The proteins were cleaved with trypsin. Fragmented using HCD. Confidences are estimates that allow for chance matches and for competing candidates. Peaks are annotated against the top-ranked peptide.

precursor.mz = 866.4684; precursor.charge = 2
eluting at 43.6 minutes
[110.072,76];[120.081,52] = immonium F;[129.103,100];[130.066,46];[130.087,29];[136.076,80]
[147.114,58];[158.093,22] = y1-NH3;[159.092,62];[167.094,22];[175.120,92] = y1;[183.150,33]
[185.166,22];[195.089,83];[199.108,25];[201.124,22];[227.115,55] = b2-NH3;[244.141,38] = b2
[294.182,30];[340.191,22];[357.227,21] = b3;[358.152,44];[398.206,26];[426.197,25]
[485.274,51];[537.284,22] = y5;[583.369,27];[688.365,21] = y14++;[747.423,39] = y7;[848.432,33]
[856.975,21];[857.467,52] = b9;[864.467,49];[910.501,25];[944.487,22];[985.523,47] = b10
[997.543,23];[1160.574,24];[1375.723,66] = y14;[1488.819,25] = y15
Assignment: SRLPGGFAAQPIFGTGR
Estimated probability: 90%
PTMs: none
Precursor mass error: +0.4 ppm
Backbone bonds with an ion: 6 of 16
Observed mass: 1730.922 Da